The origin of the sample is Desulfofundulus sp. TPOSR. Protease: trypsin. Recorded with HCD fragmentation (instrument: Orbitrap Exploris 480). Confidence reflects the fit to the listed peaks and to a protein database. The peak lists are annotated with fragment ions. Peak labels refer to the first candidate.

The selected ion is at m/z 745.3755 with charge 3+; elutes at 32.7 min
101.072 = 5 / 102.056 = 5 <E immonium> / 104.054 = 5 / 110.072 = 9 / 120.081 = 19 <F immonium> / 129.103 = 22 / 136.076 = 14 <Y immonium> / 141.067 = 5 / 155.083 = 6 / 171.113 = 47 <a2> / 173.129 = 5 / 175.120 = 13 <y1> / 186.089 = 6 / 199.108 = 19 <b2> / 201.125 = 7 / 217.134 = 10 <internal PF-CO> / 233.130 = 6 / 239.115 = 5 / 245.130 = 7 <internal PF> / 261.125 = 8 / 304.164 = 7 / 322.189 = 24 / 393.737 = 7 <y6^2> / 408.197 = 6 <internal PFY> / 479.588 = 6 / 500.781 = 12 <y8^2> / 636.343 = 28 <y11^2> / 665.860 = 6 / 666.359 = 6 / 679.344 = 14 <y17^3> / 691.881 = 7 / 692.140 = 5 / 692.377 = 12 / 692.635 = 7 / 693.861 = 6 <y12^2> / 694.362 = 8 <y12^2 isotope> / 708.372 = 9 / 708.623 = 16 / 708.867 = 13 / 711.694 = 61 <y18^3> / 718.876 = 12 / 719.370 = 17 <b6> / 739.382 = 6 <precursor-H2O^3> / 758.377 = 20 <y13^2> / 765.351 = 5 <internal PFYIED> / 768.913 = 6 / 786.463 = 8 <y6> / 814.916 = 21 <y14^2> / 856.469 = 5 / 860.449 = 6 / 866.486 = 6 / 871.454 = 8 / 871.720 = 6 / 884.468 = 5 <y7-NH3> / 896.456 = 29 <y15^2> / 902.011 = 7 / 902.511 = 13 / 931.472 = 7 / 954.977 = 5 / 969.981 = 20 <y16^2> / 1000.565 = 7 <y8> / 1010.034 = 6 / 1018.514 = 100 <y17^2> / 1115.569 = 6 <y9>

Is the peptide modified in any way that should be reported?
Nope.

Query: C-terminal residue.
R, arginine.

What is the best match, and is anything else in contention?
TPPFYIEDGVDVDENVRLR, probability 99%